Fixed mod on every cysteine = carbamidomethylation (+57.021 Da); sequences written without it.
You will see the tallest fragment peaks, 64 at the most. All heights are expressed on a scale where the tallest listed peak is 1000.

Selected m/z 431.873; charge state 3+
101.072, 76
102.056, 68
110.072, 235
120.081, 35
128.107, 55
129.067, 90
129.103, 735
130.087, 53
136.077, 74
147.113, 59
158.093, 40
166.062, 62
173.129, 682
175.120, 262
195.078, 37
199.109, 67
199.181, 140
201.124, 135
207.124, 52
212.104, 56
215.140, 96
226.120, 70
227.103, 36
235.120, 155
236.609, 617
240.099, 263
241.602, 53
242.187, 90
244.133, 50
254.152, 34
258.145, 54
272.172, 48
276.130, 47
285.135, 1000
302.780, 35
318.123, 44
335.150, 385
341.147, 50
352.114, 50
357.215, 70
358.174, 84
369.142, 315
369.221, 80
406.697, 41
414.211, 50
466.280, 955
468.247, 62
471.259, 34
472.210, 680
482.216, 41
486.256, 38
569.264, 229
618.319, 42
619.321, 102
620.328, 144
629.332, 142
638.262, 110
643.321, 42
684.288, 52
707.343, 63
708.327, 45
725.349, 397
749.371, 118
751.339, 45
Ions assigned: 175.120 -> y1, 335.150 -> y2, 472.210 -> y3, 236.609 -> y3(2+), 569.264 -> y4, 285.135 -> y4(2+), 684.288 -> y5, 406.697 -> y6(2+), 240.099 -> b2, 369.142 -> b3, 725.349 -> b6, 158.093 -> y1-17, 318.123 -> y2-17, 352.114 -> b3-17, 707.343 -> b6-18, 708.327 -> b6-17, 212.104 -> a2, 341.147 -> a3, 207.124 -> internal-PH-28, 235.120 -> internal-PH, 242.187 -> internal-LK, 357.215 -> internal-LKD, 486.256 -> internal-ELKD, 101.072 -> immonium Q, 102.056 -> immonium E, 110.072 -> immonium H
Putative IDs:
- [-17.0265]-QQELKDPHCR: very high, 99%
Mods: cyclisation to pyroglutamate on the N-terminus | Formula: C53H84N18O18S | Intensity explained: 53% | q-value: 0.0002

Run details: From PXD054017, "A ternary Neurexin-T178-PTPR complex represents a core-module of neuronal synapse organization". Species listed for the study: Mus musculus and Rattus norvegicus. Peptides were generated by digestion with trypsin. Dissociation method: HCD.